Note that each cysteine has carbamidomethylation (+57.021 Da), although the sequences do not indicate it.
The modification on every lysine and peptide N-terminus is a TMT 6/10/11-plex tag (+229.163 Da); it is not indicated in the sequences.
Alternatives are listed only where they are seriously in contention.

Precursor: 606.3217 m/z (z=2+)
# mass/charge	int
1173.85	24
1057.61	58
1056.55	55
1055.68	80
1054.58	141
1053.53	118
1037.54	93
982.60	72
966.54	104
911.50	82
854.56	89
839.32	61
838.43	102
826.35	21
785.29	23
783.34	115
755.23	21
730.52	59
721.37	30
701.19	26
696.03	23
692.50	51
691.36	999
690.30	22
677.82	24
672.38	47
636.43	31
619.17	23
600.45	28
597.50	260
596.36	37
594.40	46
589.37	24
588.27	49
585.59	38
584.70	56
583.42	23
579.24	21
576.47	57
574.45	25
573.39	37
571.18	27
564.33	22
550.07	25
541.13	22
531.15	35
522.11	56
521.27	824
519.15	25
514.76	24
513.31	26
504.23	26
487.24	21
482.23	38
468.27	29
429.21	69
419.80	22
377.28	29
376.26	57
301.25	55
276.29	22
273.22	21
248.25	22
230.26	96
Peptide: AQFDFQAR (confidence 99%)
Molecular formula: C52[13C]4H83N14[15N]O15
Matched intensity: 62%
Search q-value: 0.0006
Protein match: Dual adapter for phosphotyrosine and 3-phosphotyrosine and 3-phosphoinositide (PAPYR_9244, A0ABQ8UCJ1)
Species: Paratrimastix pyriformis
Neutral mass: 1210.629 Da
Cleavage: one end was not made by the enzyme
Peaks accounted for: 521.27: y4 | 636.43: y5 | 783.34: y6 | 911.50: y7 | 301.25: b1 | 429.21: b2 | 576.47: b3 | 691.36: b4 | 838.43: b5 | 966.54: b6 | 1037.54: b7 | 504.23: y4-NH3 | 273.22: a1 | 597.50: p-H2O++ | 522.11: y4 isotope | 692.50: b4 isotope | 839.32: b5 isotope

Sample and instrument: The origin of the sample is Paratrimastix pyriformis. Conditions of this sample: material: cells; tmt channels: differential centrifugation subcellular fractions (LOPIT). Enzymatic digestion was performed using trypsin. Measured on Orbitrap Fusion (CID). The fragment scans are low resolution (about ±0.5 m/z).